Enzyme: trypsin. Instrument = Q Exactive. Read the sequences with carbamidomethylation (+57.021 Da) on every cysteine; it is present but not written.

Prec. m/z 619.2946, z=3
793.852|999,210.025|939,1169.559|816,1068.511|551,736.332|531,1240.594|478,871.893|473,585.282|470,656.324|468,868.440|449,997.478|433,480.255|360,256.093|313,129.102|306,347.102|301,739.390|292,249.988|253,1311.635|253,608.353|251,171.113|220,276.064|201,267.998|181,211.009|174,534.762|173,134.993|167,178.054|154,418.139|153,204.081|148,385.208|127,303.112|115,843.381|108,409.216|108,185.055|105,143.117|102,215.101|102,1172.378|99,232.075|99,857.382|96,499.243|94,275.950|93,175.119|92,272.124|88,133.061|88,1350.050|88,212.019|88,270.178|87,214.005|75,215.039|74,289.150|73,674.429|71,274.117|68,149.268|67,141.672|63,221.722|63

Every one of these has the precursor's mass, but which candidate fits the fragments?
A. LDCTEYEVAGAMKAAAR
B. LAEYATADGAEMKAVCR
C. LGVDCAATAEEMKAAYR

Answer: C
The matched b and y ions number 2 for A, 2 for B and 22 for C.

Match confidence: high
Peaks accounted for: y1 +R at 175.12, y3 +AY at 409.22, y4 +A at 480.26, y5 +K at 608.35, y6 +M at 739.39, y7 +E at 868.44, y8 +E at 997.48, y8 2+ at 499.24, y9 +A at 1068.51, y9 2+ at 534.76, y10 +T at 1169.56, y10 2+ at 585.28, y11 +A at 1240.59, y12 +A at 1311.64, y12 2+ at 656.32, y13 2+ +C at 736.33, y14 2+ +D at 793.85, y15 2+ +V at 843.38, y16 2+ +G at 871.89, b2 +LG at 171.11, b3 +V at 270.18, b4 +D at 385.21, a2 at 143.12, internal-CA-CO at 204.08, internal-VD at 215.10, internal-CA at 232.08, internal-GVD at 272.12, internal-DC at 276.06, internal-CAA at 303.11, internal-DCA at 347.10, internal-DCAA at 418.14